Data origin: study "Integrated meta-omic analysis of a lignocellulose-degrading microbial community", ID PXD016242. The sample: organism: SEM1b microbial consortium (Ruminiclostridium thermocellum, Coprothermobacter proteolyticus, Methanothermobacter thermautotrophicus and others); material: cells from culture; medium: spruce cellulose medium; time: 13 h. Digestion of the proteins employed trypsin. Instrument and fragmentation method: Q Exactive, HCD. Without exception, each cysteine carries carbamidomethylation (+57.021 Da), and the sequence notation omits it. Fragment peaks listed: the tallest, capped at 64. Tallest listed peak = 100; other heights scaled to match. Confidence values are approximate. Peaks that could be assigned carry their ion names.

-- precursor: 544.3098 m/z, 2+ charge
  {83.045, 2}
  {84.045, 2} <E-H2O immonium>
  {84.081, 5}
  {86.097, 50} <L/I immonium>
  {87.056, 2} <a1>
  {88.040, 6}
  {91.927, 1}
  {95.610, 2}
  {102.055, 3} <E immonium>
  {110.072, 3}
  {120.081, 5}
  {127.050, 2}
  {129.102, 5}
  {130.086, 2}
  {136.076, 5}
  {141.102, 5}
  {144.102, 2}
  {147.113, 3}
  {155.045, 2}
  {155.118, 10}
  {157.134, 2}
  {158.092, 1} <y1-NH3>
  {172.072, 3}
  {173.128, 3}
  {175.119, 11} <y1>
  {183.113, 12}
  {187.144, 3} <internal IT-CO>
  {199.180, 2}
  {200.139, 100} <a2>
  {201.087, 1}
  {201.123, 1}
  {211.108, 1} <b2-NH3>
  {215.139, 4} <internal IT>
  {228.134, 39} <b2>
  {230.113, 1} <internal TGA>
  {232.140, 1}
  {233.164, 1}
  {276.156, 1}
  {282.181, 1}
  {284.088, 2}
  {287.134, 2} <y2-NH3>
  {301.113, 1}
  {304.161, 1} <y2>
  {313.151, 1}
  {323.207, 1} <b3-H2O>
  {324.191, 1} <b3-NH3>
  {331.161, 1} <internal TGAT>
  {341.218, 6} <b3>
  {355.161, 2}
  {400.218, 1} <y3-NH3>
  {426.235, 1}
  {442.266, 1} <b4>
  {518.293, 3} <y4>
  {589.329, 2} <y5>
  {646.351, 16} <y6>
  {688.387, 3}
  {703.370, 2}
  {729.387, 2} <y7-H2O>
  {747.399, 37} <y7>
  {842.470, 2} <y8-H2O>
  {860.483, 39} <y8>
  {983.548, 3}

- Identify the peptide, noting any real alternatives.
  NLITGATIER [99%]

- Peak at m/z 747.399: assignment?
  m/z 747.399, ion y7, the last 7 residues (TGATIER), charge 1+.